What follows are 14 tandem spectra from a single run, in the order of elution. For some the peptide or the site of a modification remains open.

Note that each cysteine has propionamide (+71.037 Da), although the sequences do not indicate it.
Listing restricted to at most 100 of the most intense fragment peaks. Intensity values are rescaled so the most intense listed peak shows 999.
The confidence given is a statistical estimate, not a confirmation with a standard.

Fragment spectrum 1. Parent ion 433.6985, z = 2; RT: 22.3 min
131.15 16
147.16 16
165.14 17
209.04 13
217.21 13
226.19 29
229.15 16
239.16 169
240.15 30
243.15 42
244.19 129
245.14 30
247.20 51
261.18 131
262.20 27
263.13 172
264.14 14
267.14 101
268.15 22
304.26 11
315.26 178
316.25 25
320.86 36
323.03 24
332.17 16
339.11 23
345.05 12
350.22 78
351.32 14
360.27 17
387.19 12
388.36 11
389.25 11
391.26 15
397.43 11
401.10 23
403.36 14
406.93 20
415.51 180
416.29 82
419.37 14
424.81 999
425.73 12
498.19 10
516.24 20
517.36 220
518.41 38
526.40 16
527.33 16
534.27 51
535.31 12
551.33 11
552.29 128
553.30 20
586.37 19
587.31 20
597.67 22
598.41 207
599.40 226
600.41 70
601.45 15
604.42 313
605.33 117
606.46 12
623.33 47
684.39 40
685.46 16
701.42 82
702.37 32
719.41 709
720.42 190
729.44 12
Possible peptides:
* FN(+0.98)SSDAPK - 99%
Intensity explained: 61%
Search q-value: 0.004
From protein: Aldehyde-alcohol dehydrogenase (adhE1, Q184F6)
Observed mass: 865.382 Da
Annotation: 226.19: y2-18 | 244.19: y2 | 263.13: b2 | 315.26: y3 | 350.22: b3 | 351.32: b3 M+1 | 424.81: precursor-18^2 | 517.36: y5 | 518.41: y5 M+1 | 534.27: b5-18 | 552.29: b5 | 553.30: b5 M+1 | 587.31: y6-17 | 604.42: y6 | 623.33: b6 | 701.42: y7-18 | 719.41: y7 | 720.42: b7

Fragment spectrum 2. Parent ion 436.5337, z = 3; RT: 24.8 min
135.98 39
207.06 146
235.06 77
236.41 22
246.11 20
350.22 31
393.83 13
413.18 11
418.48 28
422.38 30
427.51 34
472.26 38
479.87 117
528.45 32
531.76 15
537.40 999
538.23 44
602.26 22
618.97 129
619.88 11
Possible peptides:
* AYDN(+0.98)GAKDPEAR - 95%
Intensity explained: 88%
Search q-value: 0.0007
From protein: Aldehyde-alcohol dehydrogenase (adhE1, Q184F6)
Observed mass: 1306.579 Da
Annotation: 135.98: immonium Y | 207.06: a2 | 235.06: b2 | 246.11: y2 | 350.22: b3 | 422.38: y8^2 | 472.26: y4 | 479.87: y9^2 | 537.40: y10^2 | 618.97: y11^2

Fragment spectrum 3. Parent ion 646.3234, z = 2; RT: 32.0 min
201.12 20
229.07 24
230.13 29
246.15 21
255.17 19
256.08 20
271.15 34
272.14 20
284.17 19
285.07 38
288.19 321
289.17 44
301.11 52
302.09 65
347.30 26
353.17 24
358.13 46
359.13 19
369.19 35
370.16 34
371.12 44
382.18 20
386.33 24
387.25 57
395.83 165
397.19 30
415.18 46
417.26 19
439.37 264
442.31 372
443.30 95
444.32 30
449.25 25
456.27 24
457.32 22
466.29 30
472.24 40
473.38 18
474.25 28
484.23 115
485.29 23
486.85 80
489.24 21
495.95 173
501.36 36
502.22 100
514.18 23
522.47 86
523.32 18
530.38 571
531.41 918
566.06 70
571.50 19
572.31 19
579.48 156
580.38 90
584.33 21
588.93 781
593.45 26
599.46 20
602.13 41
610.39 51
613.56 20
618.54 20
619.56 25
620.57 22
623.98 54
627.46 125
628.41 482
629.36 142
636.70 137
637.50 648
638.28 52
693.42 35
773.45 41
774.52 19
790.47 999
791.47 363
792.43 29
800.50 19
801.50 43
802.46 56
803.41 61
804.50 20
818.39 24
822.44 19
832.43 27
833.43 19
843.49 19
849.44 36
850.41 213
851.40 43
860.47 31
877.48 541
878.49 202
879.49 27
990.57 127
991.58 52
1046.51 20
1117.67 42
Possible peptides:
* DN(+0.98)ALSPNHPVAR - 95%
Intensity explained: 66%
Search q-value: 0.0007
From protein: Pyruvate:ferredoxin oxidoreductase (pfo, Q183B6)
Observed mass: 1290.632 Da
Annotation: 246.15: y2 | 285.07: b3-17 | 302.09: b3 | 387.25: a4 | 395.83: y7^2 | 397.19: b4-18 | 415.18: b4 | 439.37: y8^2 | 442.31: y4 | 443.30: y4 M+1 | 484.23: b5-18 | 486.85: y9-18^2 | 495.95: y9^2 | 502.22: b5 | 522.47: y10-18^2 | 531.41: y10^2 | 579.48: y5 | 588.93: y11^2 | 637.50: precursor-18^2 | 693.42: y6 | 773.45: y7-17 | 774.52: y7-17 M+1 | 790.47: y7 | 791.47: y7 M+1 | 832.43: b8-18 | 850.41: b8 | 851.40: b8 M+1 | 860.47: y8-17 | 877.48: y8 | 878.49: y8 M+1 | 990.57: y9 | 991.58: y9 M+1 | 1046.51: b10 | 1117.67: b11

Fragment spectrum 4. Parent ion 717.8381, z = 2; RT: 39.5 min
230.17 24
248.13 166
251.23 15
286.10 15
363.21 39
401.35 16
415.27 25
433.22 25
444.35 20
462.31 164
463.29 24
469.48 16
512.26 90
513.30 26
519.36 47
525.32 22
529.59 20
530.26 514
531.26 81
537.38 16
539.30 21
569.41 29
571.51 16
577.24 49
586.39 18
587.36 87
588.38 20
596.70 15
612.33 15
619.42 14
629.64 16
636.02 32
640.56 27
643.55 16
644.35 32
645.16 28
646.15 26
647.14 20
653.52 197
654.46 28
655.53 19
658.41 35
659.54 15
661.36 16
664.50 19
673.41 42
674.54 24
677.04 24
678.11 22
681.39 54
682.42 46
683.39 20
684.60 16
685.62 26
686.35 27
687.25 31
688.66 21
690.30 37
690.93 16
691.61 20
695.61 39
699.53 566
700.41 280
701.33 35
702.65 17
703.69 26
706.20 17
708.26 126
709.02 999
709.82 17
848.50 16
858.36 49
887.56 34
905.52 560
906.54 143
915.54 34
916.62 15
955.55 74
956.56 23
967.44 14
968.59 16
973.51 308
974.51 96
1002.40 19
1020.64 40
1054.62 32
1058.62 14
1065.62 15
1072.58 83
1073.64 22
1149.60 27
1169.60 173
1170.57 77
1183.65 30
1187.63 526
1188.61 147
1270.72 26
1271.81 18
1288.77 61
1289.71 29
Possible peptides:
* EREN(+0.98)GGTLDVDTK - 99%
Intensity explained: 67%
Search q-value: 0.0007
From protein: Formate acetyltransferase (plfB, Q189V5)
Observed mass: 1433.662 Da
Annotation: 230.17: y2-18 | 248.13: y2 | 363.21: y3 | 415.27: b3 | 462.31: y4 | 463.29: y4 M+1 | 512.26: b4-18 | 530.26: b4 | 531.26: b4 M+1 | 569.41: b5-18 | 577.24: y5 | 587.36: b5 | 588.38: b5 M+1 | 644.35: b6 | 653.52: y12^2 | 673.41: y6-17 | 674.54: y6-17 M+1 | 690.30: y6 | 709.02: precursor-18^2 | 858.36: b8 | 887.56: y9-18 | 905.52: y9 | 906.54: y9 M+1 | 955.55: b9-18 | 973.51: b9 | 974.51: b9 M+1 | 1020.64: y10 | 1054.62: b10-18 | 1072.58: b10 | 1073.64: b10 M+1 | 1149.60: y11 | 1169.60: b11-18 | 1187.63: b11 | 1188.61: b11 M+1 | 1270.72: b12-18 | 1271.81: b12-18 M+1

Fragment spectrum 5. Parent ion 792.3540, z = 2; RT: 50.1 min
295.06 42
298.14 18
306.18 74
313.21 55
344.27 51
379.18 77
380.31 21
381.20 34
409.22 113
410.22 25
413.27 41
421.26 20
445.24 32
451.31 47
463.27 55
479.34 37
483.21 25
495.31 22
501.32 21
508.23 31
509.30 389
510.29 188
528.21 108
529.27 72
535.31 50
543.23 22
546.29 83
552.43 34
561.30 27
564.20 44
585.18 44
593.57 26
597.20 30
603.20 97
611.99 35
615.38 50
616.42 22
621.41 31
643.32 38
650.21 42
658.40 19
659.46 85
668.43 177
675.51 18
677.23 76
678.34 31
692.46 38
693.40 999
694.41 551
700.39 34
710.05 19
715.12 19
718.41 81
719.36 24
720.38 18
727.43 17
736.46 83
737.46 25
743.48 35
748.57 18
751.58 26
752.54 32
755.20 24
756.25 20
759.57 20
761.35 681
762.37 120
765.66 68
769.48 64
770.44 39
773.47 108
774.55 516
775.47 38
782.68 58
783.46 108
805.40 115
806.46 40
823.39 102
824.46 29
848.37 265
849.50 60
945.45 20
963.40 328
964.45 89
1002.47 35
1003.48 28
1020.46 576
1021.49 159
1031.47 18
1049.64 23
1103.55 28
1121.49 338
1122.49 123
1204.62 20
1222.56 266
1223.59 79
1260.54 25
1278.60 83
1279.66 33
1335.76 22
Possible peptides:
* FTLTTGN(+0.98)SPENDMR - 99%
Intensity explained: 48%
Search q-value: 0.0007
From protein: Valine--tRNA ligase (valS, Q180A1)
Observed mass: 1582.693 Da
Annotation: 306.18: y2 | 344.27: b3-18 | 421.26: y3 | 445.24: b4-18 | 463.27: b4 | 535.31: y4 | 546.29: b5-18 | 561.30: y10^2 | 621.41: b6 | 659.46: y12-18^2 | 668.43: y12^2 | 718.41: b7-18 | 736.46: b7 | 737.46: b7 M+1 | 761.35: y6 | 762.37: y6 M+1 | 783.46: precursor-18^2 | 805.40: b8-18 | 823.39: b8 | 824.46: b8 M+1 | 848.37: y7 | 849.50: y7 M+1 | 963.40: y8 | 964.45: y8 M+1 | 1002.47: y9-18 | 1020.46: y9 | 1021.49: y9 M+1 | 1031.47: b10-18 | 1049.64: b10 | 1103.55: y10-18 | 1121.49: y10 | 1122.49: y10 M+1 | 1204.62: y11-18 | 1222.56: y11 | 1223.59: y11 M+1 | 1260.54: b12-18 | 1278.60: b12 | 1279.66: b12 M+1

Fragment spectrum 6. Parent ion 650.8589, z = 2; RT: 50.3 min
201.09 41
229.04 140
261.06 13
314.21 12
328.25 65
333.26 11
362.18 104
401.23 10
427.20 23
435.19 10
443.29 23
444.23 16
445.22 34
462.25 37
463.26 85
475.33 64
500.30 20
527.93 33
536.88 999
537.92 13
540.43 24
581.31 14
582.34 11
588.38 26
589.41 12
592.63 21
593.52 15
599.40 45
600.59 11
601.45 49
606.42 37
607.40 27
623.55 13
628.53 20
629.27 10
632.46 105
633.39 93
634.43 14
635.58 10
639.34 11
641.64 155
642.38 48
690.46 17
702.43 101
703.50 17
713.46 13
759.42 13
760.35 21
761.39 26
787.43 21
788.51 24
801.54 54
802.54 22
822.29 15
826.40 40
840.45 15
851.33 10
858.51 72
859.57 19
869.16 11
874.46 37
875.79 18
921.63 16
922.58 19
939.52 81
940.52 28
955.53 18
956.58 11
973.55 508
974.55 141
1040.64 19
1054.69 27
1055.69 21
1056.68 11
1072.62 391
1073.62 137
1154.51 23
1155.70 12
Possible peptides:
* VEVN(+0.98)GVNLITNK - 99%
Intensity explained: 76%
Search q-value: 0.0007
From protein: Alanine--tRNA ligase (alaS, Q18BE7)
Observed mass: 1299.703 Da
Annotation: 201.09: a2 | 229.04: b2 | 328.25: b3 | 362.18: y3 | 443.29: b4 | 475.33: y4 | 500.30: b5 | 536.88: y10^2 | 588.38: y5 | 589.41: y5 M+1 | 599.40: b6 | 600.59: b6 M+1 | 601.45: y11^2 | 641.64: precursor-18^2 | 702.43: y6 | 703.50: y6 M+1 | 801.54: y7 | 802.54: y7 M+1 | 826.40: b8 | 858.51: y8 | 859.57: y8 M+1 | 939.52: b9 | 940.52: b9 M+1 | 973.55: y9 | 974.55: y9 M+1 | 1054.69: y10-18 | 1055.69: y10-18 M+1 | 1072.62: y10 | 1073.62: y10 M+1 | 1154.51: b11 | 1155.70: b11 M+1

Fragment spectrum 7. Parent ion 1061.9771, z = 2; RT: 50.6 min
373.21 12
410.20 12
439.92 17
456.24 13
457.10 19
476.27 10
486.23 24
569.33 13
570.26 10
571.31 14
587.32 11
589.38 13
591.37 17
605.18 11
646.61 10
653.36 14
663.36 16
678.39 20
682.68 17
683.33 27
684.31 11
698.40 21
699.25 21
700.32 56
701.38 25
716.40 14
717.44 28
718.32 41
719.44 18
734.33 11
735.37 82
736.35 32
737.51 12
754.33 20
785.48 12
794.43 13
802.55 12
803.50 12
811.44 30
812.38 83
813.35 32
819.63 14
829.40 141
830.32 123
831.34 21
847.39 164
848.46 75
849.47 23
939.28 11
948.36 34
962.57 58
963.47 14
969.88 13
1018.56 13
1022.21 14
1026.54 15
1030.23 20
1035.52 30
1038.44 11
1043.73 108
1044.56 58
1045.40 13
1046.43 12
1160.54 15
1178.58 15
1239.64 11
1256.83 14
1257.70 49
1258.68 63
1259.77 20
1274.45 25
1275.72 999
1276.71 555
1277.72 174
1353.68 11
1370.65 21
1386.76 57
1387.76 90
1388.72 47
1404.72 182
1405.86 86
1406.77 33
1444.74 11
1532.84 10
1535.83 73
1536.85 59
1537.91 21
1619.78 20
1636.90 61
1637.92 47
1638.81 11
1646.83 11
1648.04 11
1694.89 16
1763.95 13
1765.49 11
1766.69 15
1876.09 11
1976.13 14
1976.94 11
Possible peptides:
* LNEETMEPDTNLGSDDLTK via the M+1 peak - 99%
Intensity explained: 64%
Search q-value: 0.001
From protein: Serine-aspartate repeat-containing protein SdrF (CD630_31450, Q184Y2)
Observed mass: 2121.940 Da (M+1 peak)
Annotation: 486.23: b4 | 678.39: y6 | 700.32: b6-18 | 717.44: y7-18 | 735.37: y7 | 736.35: y7 M+1 | 829.40: b7-18 | 847.39: b7 | 962.57: y9 | 963.47: y9 M+1 | 1258.68: y12-17 | 1259.77: y12-17 M+1 | 1274.45: b11 | 1275.72: y12 | 1276.71: y12 M+1 | 1370.65: b12-17 | 1386.76: y13-18 | 1387.76: b12 | 1388.72: b12 M+1 | 1404.72: y13 | 1405.86: y13 M+1 | 1535.83: y14 | 1536.85: y14 M+1 | 1619.78: y15-17 | 1636.90: y15 | 1637.92: y15 M+1

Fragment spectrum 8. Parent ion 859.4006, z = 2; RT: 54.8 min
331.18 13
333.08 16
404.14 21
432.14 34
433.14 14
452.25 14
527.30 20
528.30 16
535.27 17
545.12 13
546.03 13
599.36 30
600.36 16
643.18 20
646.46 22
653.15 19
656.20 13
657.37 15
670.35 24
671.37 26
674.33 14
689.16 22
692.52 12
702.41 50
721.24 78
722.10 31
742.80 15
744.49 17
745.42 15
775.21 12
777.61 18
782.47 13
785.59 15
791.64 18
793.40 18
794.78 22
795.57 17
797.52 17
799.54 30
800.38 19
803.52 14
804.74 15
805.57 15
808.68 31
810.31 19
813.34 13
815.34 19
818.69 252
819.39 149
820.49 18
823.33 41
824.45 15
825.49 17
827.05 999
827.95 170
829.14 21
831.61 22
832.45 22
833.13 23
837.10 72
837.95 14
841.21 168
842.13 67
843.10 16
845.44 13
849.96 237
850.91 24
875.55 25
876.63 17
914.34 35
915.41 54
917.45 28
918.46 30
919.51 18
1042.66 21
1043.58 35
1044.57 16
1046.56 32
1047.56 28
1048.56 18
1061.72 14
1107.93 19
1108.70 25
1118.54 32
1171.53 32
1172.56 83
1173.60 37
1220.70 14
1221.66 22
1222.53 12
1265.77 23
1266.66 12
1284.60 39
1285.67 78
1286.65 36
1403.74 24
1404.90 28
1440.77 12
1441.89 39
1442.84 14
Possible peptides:
* TCGVIEKDEAFGM(+15.99)TK via the M+2 peak - 90%
Intensity explained: 7%
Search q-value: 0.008
From protein: Aldehyde-alcohol dehydrogenase (adhE1, Q184F6)
Observed mass: 1716.787 Da (M+2 peak)
Annotation: 404.14: a4 | 432.14: b4 | 527.30: b5-18 | 599.36: y5 | 600.36: y5 M+1 | 670.35: y6 | 914.34: y8 | 917.45: b8 | 1046.56: b9 | 1171.53: y10 | 1284.60: y11

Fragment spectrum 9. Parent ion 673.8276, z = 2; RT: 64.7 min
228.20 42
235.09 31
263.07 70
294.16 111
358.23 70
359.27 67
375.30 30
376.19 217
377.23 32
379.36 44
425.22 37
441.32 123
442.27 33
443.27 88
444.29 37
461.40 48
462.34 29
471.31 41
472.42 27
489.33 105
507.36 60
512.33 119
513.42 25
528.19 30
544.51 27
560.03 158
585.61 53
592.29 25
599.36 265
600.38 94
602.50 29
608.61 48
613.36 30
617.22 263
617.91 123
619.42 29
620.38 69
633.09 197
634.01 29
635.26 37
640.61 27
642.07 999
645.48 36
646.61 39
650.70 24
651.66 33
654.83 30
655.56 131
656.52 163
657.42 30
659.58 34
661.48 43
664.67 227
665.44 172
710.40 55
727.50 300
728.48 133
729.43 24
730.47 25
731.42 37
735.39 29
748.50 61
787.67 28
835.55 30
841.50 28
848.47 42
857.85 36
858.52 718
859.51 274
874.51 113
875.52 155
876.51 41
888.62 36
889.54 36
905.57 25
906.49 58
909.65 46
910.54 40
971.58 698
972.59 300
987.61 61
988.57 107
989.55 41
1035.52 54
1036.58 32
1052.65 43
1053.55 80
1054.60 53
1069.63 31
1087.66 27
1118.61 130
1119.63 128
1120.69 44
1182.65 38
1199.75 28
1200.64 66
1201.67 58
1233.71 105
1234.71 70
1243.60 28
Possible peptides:
* IN(+0.98)M(+15.99)IMQSAFFK - 95%
Intensity explained: 51%
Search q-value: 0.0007
From protein: Pyruvate:ferredoxin oxidoreductase (pfo, Q183B6)
Observed mass: 1345.641 Da
Annotation: 294.16: y2 | 358.23: b3-18 | 376.19: b3 | 377.23: b3 M+1 | 441.32: y3 | 442.27: y3 M+1 | 461.40: a4 | 471.31: b4-18 | 489.33: b4 | 512.33: y4 | 513.42: y4 M+1 | 560.03: y9^2 | 599.36: y5 | 600.38: y5 M+1 | 620.38: b5 | 710.40: y6-17 | 727.50: y6 | 728.48: y6 M+1 | 730.47: b6-18 | 731.42: b6-17 | 748.50: b6 | 835.55: b7 | 841.50: y7-17 | 858.52: y7 | 859.51: y7 M+1 | 906.49: b8 | 971.58: y8 | 972.59: y8 M+1 | 1035.52: b9-18 | 1053.55: b9 | 1054.60: b9 M+1 | 1118.61: y9 | 1182.65: b10-18 | 1200.64: b10 | 1201.67: b10 M+1 | 1233.71: y10 | 1234.71: y10 M+1

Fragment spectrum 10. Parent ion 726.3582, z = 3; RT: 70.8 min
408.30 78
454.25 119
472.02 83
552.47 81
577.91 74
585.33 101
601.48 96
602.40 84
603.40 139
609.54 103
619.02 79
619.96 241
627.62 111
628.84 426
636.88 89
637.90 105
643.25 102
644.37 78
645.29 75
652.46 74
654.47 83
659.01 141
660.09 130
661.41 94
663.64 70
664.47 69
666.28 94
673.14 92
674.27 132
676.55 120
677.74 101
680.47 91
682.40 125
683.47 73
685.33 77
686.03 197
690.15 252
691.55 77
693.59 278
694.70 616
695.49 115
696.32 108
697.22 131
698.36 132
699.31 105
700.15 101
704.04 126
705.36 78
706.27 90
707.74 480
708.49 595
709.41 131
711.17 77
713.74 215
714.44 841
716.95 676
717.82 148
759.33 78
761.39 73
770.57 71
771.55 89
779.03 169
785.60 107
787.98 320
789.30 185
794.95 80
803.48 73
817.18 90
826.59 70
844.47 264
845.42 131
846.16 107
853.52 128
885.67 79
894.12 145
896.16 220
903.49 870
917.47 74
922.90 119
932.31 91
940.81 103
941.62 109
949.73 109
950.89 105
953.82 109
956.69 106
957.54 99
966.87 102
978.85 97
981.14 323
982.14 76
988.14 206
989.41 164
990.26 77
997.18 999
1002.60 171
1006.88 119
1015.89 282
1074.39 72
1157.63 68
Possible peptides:
* ENEVMSVGLDTVN(+0.98)NVESLVK - 65%
* ENEVMSVGLDTVNN(+0.98)VESLVK - 30%
The site of the modification is ambiguous.
Observed mass: 2176.053 Da
Annotation (first sequence): 472.02: b4 | 552.47: y10^2 | 628.84: b12-18^2 | 637.90: b12^2 | 666.28: y12^2 | 674.27: y6 | 690.15: b6 | 694.70: y13^2 | 787.98: y15^2 | 789.30: b7 | 853.52: y16^2 | 903.49: y8 | 1002.60: y9 | 1074.39: b10

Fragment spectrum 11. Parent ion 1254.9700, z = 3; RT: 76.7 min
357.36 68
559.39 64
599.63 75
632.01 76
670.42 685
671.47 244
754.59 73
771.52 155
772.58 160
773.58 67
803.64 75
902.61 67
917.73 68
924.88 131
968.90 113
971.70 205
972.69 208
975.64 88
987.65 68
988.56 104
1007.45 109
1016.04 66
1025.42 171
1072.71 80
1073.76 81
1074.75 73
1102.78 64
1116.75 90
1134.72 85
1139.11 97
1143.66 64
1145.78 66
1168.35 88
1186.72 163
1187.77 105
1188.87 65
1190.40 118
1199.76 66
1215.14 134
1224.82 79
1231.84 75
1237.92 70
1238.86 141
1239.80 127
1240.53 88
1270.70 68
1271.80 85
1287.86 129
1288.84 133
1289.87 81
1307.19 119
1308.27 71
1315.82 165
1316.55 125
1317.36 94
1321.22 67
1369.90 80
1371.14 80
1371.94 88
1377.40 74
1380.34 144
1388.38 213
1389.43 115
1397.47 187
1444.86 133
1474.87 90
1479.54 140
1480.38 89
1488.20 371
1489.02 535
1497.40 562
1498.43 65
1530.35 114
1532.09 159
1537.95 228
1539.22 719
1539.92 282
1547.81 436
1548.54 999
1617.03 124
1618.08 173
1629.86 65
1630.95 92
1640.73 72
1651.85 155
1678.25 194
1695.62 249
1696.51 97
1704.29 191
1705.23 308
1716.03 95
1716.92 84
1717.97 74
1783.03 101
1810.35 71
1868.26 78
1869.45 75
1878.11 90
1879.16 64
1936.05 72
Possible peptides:
* TVFDNLVSEQPKN(+0.98)GFTVGIVDDVTNTSLTPSEPIK - 85%
Intensity explained: 27%
From protein: Pyruvate:ferredoxin oxidoreductase (pfo, Q183B6)
Observed mass: 3761.888 Da
Annotation: 357.36: y3 | 559.39: b5-18 | 670.42: y6 | 671.47: y6 M+1 | 754.59: y7-17 | 771.52: y7 | 772.58: b7-17 | 773.58: b7-17 M+1 | 971.70: y9 | 987.65: b9-18 | 988.56: b9-17 | 1072.71: y10 | 1145.78: y22^2 | 1186.72: y11 | 1187.77: y11 M+1 | 1238.86: b23^2 | 1270.70: y12-17 | 1287.86: y12 | 1315.82: y25^2 | 1369.90: y13-17 | 1488.20: y28^2 | 1617.03: y15 | 1704.29: b32^2 | 1716.03: y16 | 1716.92: y16 M+1 | 1878.11: b17 | 1879.16: b17 M+1

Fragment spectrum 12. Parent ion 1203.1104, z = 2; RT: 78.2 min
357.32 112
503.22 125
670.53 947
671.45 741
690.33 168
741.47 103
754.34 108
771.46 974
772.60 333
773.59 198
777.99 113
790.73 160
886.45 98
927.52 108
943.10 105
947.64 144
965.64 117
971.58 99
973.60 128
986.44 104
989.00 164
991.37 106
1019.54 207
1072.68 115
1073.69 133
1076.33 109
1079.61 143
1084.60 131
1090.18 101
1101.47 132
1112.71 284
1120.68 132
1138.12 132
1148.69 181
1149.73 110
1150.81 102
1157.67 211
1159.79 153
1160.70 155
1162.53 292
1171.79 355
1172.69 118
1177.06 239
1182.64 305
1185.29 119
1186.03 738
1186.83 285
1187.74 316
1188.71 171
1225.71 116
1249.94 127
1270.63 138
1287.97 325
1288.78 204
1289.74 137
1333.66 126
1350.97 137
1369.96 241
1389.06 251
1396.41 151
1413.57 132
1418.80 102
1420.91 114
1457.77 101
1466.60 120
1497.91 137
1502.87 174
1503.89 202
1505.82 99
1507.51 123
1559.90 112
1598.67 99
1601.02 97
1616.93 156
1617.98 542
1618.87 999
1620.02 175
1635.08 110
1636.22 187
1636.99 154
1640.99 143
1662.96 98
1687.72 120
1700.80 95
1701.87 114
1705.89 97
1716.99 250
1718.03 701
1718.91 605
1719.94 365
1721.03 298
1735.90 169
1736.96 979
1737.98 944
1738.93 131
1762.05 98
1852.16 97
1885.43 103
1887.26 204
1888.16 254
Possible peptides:
* NGFTVGIVDDVTN(+0.98)TSLTPSEPIK - 45%
* N(+0.98)GFTVGIVDDVTNTSLTPSEPIK - 40%
The site of the modification is ambiguous.
From protein: Pyruvate:ferredoxin oxidoreductase (pfo, Q183B6)
Observed mass: 2404.206 Da
Annotation (first sequence): 357.32: y3 | 670.53: y6 | 771.46: y7 | 772.60: y7 M+1 | 971.58: y9 | 1072.68: y10 | 1187.74: y11 | 1188.71: y11 M+1 | 1288.78: y12 | 1289.74: y12 M+1 | 1333.66: b13 | 1502.87: y14 | 1503.89: b15-18 | 1616.93: b16-18 | 1617.98: y15 | 1716.99: y16 | 1718.03: b17-18 | 1718.91: b17-18 M+1 | 1735.90: b17

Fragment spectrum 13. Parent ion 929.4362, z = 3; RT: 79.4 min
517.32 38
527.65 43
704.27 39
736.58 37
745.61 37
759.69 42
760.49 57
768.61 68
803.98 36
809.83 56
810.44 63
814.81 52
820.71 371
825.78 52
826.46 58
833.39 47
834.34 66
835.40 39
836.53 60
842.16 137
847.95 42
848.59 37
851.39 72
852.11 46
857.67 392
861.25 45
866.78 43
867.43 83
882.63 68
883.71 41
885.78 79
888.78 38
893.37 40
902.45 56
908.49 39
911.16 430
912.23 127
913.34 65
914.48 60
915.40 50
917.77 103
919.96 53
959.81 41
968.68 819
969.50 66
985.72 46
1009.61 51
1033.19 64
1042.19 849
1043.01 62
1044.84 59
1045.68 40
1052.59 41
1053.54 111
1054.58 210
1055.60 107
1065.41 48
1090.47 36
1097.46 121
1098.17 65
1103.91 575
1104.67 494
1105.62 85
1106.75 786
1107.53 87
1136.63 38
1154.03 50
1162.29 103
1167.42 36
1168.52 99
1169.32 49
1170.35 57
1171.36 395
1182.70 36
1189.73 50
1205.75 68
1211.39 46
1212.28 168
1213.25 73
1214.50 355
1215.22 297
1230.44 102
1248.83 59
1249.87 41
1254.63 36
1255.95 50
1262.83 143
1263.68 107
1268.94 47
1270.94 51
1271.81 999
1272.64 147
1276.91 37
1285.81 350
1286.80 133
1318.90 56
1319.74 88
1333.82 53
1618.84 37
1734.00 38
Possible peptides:
* MINSEEFN(+0.98)GLDASEGFEGIIDKLEK - 95%
Intensity explained: 45%
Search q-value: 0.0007
From protein: Leucine--tRNA ligase (leuS, Q182K8)
Observed mass: 2785.287 Da
Annotation: 517.32: y4 | 704.27: b6 | 768.61: y14^2 | 833.39: b7-18 | 834.34: b7-17 | 835.40: b7-17 M+1 | 842.16: y23-18^3 | 851.39: b7 | 882.63: y16^2 | 911.16: y17^2 | 968.68: y18^2 | 1042.19: y19^2 | 1097.46: y20-18^2 | 1106.75: y20^2 | 1136.63: b10 | 1162.29: y21-18^2 | 1171.36: y21^2 | 1214.50: y22^2 | 1248.83: y11 | 1249.87: y11 M+1 | 1262.83: y23-18^2 | 1271.81: y23^2

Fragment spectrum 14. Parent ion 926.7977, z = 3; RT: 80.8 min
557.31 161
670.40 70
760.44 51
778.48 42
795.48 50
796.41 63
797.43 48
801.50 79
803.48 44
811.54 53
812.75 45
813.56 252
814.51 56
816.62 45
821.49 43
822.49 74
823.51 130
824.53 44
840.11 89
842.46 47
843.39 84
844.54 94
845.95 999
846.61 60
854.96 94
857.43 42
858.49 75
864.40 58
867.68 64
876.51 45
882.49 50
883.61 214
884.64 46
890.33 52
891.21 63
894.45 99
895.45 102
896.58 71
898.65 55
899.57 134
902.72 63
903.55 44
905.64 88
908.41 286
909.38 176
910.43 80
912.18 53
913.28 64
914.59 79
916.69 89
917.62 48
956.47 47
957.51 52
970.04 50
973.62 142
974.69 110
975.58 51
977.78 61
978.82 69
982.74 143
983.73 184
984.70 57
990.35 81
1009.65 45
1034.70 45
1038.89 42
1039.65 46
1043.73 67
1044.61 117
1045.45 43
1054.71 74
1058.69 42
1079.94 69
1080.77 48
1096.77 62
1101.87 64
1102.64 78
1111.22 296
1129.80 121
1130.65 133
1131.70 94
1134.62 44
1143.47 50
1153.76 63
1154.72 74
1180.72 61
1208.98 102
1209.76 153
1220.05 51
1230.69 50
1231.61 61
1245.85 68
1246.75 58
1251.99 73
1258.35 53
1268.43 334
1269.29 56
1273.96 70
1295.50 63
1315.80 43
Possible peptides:
* ELPMDDLVVGDIVHLSAGDMIPADVR via the M+1 peak - 50%
* EIPMDDLVVGDIVHLSAGDMIPADVR via the M+1 peak - 50%
I/L variants: identical fragment masses.
Observed mass: 2777.371 Da (M+1 peak)
Annotation (first sequence): 557.31: y5 | 670.40: y6 | 801.50: y7 | 813.56: y23^3 | 845.95: y24^3 | 854.96: y16^2 | 883.61: y17^2 or y25^3 | 895.45: b8-18 | 896.58: b8-18 M+1 | 899.57: y8-17 | 916.69: y8 | 917.62: y8 M+1 | 973.62: y9 | 974.69: y9 M+1 | 982.74: y19^2 | 1044.61: y10 | 1045.45: y10 M+1 | 1111.22: b21^2 | 1268.43: y24^2

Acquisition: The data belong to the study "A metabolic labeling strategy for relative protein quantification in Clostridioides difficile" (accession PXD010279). The sample derives from Clostridioides difficile 630. The study establishes 15N metabolic labeling for relative protein quantification in Clostridioides difficile 630Δerm. Cytosolic proteomes of cells grown in complex medium (BHI) and two minimal media (CDMM, CDCM), harvested in late exponential and early stationary phase in biological triplicates, were spiked with a 15N-labelled heavy standard and compared with label-free quantification (NSAF, LFQ). The sample: strain: 630Δerm; material: cells; extract: cytosolic protein fraction; medium: brain heart infusion (BHI) complex medium; time: late exponential phase; internal standard: 15N-labelled cells grown on 15N-CDCM. The digest was prepared with trypsin. The measurements used LTQ Orbitrap Velos as the mass spectrometer and CID for fragmentation. Low-resolution MS/MS; allow 0.5 m/z on fragment masses.